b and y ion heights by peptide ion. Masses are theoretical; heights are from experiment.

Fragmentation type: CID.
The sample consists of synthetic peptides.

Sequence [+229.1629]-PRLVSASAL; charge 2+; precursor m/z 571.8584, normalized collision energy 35
203.139 ... 4 y2+
290.171 ... 1 y3+
348.242 ... 4 b4++
391.758 ... 7 b5++
427.276 ... 14 b6++
448.240 ... 2 y5+
470.793 ... 100 b7++
483.324 ... 13 b2+
506.311 ... 79 b8++
547.309 ... 2 y6+
596.408 ... 2 b3+
695.477 ... 8 b4+
782.509 ... 5 b5+
816.494 ... 1 y8+
853.546 ... 15 b6+
940.578 ... 20 b7+
1011.615 ... 13 b8+

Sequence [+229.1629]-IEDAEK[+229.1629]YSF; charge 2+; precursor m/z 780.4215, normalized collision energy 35
343.254 ... 12 b1+
472.297 ... 15 b2+
487.263 ... 71 y6++
544.777 ... 6 y7++
572.834 ... 26 b6++
587.324 ... 100 b3+
654.366 ... 22 b7++
658.361 ... 7 b4+
697.882 ... 62 b8++
773.440 ... 10 y4+
787.404 ... 9 b5+
902.482 ... 6 y5+
973.519 ... 71 y6+
1088.546 ... 16 y7+
1217.589 ... 18 y8+

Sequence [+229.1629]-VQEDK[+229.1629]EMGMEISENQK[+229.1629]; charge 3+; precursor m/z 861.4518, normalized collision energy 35
329.239 ... 7 b1+
376.276 ... 36 y1+
457.297 ... 4 b2+
474.272 ... 6 y6++
504.334 ... 7 y2+
529.816 ... 10 b5++
586.340 ... 9 b3+
594.337 ... 16 b6++
604.313 ... 9 y8++
618.377 ... 24 y3+
632.824 ... 4 y9++
659.857 ... 22 b7++
688.368 ... 19 b8++
698.344 ... 4 y10++
701.367 ... 36 b4+
747.420 ... 16 y4+
753.888 ... 18 b9++
762.865 ... 15 y11++
818.410 ... 100 b10++
834.452 ... 51 y5+
874.952 ... 13 b11++
918.468 ... 16 b12++
941.494 ... 73 y12++
947.536 ... 15 y6+
982.989 ... 10 b13++
999.008 ... 16 y13++
1040.011 ... 16 b14++
1058.625 ... 7 b5+
1063.529 ... 4 y14++
1076.578 ... 16 y7+
1104.040 ... 13 b15++
1127.558 ... 18 y15++
1187.667 ... 1 b6+
1207.619 ... 4 y8+
1264.641 ... 10 y9+
1318.708 ... 22 b7+
1395.681 ... 3 y10+
1506.770 ... 3 b9+

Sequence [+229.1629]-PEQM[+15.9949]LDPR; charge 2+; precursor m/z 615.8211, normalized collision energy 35
175.119 ... 5 y1+
272.172 ... 95 y2+
456.266 ... 5 b2+
584.324 ... 84 b3+
775.377 ... 2 y6+
959.471 ... 100 b6+
1056.523 ... 16 b7+

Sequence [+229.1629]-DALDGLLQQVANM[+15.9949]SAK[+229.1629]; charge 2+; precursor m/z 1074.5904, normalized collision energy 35
345.197 ... 50 b1+
376.276 ... 16 y1+
416.234 ... 6 b2+
447.313 ... 6 y2+
529.318 ... 9 b3+
534.345 ... 10 y3+
547.297 ... 2 y8++
644.345 ... 100 b4+
667.869 ... 2 y10++
681.380 ... 4 y4+
701.367 ... 9 b5+
795.423 ... 8 y5+
810.435 ... 1 y13++
814.451 ... 23 b6+
866.460 ... 18 y6+
902.495 ... 9 y15++
927.535 ... 27 b7+
965.529 ... 14 y7+
1055.593 ... 20 b8+
1093.587 ... 9 y8+
1183.652 ... 21 b9+
1221.646 ... 13 y9+
1282.720 ... 23 b10+
1334.730 ... 11 y10+
1353.758 ... 14 b11+
1447.814 ... 2 y11+
1467.800 ... 7 b12+
1504.835 ... 53 y12+
1614.836 ... 3 b13+
1619.862 ... 5 y13+
1701.868 ... 2 b14+
1732.947 ... 2 y14+
1772.905 ... 6 b15+
1803.984 ... 35 y15+

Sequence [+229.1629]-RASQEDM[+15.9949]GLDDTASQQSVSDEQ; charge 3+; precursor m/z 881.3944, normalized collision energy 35
276.119 ... 2 y2+
391.146 ... 1 y3+
401.224 ... 5 b5++
458.738 ... 8 b6++
478.178 ... 17 y4+
532.256 ... 9 b7++
560.766 ... 3 b8++
577.246 ... 4 y5+
617.308 ... 29 b9++
664.278 ... 15 y6+
674.822 ... 17 b10++
732.335 ... 19 b11++
782.859 ... 16 b12++
792.337 ... 13 y7+
801.442 ... 1 b5+
818.378 ... 96 b13++
861.894 ... 23 b14++
920.396 ... 6 y8+
925.923 ... 40 b15++
989.952 ... 49 b16++
1007.428 ... 29 y9+
1033.468 ... 14 b17++
1078.465 ... 9 y10+
1083.003 ... 100 b18++
1126.519 ... 11 b19++
1179.512 ... 4 y11+
1184.032 ... 13 b20++
1248.553 ... 35 b21++
1294.539 ... 4 y12+
1409.566 ... 8 y13+
1579.672 ... 2 y15+